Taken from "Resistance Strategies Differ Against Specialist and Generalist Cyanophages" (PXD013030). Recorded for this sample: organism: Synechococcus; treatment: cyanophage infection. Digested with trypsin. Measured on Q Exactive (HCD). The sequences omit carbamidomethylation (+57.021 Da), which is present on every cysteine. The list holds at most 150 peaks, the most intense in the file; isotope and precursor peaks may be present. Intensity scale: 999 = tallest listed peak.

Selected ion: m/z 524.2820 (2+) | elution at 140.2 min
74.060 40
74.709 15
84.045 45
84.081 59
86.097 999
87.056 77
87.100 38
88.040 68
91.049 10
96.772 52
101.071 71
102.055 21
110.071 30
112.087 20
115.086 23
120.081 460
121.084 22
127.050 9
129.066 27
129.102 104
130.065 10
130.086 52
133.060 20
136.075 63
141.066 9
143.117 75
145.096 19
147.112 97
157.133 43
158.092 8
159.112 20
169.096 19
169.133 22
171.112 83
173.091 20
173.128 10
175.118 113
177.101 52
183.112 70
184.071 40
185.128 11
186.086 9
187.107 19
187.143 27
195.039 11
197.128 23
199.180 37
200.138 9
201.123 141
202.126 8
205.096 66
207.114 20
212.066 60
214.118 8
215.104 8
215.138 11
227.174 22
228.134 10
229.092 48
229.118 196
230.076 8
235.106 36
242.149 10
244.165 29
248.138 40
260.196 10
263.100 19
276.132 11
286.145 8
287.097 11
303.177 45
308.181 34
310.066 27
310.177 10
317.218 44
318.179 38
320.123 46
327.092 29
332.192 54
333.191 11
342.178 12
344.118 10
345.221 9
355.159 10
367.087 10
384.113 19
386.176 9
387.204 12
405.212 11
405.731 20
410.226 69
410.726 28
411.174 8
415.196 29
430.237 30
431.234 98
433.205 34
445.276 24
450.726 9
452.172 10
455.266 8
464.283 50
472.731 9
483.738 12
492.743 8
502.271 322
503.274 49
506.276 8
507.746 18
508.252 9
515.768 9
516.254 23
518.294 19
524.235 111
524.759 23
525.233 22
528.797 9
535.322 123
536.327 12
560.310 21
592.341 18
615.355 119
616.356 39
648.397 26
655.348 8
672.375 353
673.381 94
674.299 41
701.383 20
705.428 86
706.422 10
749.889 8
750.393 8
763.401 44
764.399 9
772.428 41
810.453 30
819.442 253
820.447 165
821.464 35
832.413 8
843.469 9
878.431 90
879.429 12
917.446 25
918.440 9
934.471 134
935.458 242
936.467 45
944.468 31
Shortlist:
* LDFGLAQQR [confident, 99%]
Mods: none
Formula: C46H74N14O14
Theoretical neutral mass: 1046.5509 Da
Precursor mass error: -1.4 ppm
Share of listed intensity explained: 60%
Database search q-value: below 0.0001
Marked peaks:
- immonium L/I, 86.097
- immonium F, 120.081
- y6, 672.375
- y4, 502.271
- y7, 819.442
- b2, 229.118
- y7 isotope, 820.447
- a2, 201.123
- y8, 934.471
- y5, 615.355
- y1, 175.118
- y3, 431.234
- y6 isotope, 673.381
- int. GL, 171.112
- int. GL-CO, 143.117
- immonium Q, 101.071
- y7^2, 410.226
- immonium D, 88.040
- int. FG, 205.096
- int. FG-CO, 177.101
- y4 isotope, 503.274
- int. DFG, 320.123
- y2, 303.177
- immonium Q-NH3, 84.045
- int. LA-CO, 157.133
- y5 isotope, 616.356
- int. FGL, 318.179
- immonium L/I isotope, 87.100
- int. DF-CO, 235.106
- b4, 433.205
- y5^2, 308.181
- b4-H2O, 415.196
- y7^2 isotope, 410.726
- y8-NH3, 917.446
- immonium F isotope, 121.084
- immonium R-NH3, 112.087
- int. DF, 263.100
- a4, 405.212
- int. LA, 185.128
- int. GLA, 242.149
- prec-NH3^2, 515.768
- y1-NH3, 158.092
- a2 isotope, 202.126
- y6-NH3, 655.348